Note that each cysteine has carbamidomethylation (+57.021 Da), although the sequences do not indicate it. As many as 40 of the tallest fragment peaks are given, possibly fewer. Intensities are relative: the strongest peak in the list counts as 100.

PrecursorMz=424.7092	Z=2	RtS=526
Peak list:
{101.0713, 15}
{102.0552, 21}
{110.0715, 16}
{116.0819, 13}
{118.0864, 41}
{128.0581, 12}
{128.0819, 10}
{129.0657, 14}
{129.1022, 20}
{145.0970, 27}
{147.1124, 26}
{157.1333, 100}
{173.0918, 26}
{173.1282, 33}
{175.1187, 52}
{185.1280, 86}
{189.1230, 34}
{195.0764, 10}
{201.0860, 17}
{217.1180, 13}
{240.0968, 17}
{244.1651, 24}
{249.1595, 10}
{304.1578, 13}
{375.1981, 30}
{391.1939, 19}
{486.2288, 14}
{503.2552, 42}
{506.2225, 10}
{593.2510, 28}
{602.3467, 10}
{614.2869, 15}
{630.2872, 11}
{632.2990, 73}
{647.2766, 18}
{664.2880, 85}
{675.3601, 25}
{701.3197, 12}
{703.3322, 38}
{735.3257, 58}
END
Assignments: 102.0552 E immonium, 157.1333 a2, 175.1187 y1, 185.1280 b2, 304.1578 y2, 391.1939 y3, 506.2225 y4, 593.2510 y5, 664.2880 y6, 735.3257 y7
Proposed sequence: LAASDSER (almost certain, 99%)
Formula: C33H57N11O15; Calculated monoisotopic mass: 847.4036 Da; Precursor error: +0.3 ppm; Share of listed intensity explained: 41%; Bond coverage: 7 of 7; Measured neutral mass: 847.404 Da; Residues whose order the peaks leave open: none

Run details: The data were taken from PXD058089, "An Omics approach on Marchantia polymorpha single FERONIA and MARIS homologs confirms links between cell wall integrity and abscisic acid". Taxonomy: Marchantia polymorpha. Conditions of this sample: run type: fraction series; material: thallus with rhizoids; pooled conditions: Tak-1, Tak-2, Mpfer-1, Mpmri-1; extract: strong cation exchange fractionation; fraction: SCX fraction 5. The digesting enzyme was trypsin. Tandem mass spectra were obtained on Q Exactive Plus by means of HCD fragmentation.